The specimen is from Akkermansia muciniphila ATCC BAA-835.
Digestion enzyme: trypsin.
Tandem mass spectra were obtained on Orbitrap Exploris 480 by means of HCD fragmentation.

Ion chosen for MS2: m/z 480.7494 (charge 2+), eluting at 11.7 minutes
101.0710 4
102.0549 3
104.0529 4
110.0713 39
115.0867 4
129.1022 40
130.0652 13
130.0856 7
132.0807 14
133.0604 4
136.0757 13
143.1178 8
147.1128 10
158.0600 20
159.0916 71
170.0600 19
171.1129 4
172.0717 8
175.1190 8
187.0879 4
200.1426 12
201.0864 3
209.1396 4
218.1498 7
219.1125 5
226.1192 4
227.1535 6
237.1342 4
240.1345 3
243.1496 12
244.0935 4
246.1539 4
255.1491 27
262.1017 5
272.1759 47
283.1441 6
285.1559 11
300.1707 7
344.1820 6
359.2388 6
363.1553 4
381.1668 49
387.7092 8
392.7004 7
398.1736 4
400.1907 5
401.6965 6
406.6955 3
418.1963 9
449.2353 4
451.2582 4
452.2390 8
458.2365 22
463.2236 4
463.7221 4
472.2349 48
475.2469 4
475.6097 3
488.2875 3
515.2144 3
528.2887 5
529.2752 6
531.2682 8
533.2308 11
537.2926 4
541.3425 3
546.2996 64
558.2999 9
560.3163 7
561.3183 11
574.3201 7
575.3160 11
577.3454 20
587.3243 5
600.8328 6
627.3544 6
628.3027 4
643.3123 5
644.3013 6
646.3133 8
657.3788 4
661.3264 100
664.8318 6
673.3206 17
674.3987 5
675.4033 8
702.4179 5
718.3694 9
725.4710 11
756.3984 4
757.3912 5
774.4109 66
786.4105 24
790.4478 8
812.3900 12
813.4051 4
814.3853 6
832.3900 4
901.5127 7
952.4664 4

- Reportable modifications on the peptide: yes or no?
  No modification to report.

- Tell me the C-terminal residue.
  Lysine [K].

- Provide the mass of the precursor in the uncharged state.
  959.484 Da, which is the difference m/z − 1.00728 multiplied by 2.

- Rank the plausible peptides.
  WLDQRDK
P(correct): 98%

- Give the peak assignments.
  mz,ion
101.07,immonium Q
129.10,y1-H2O
130.09,y1-NH3
147.11,y1
159.09,immonium W
272.18,a2
300.17,b2
387.71,y6^2
400.19,int DQR
472.23,prec-NH3^2
528.29,y4-H2O
529.28,y4-NH3
546.30,y4
643.31,y5-H2O
644.30,y5-NH3
661.33,y5
756.40,y6-H2O
757.39,y6-NH3
774.41,y6
814.39,b6

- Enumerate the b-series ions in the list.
  b2 and b6.

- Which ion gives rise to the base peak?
  The annotation at m/z 661.3264 is y5, which stands for the last 5 residues (DQRDK), charge 1+.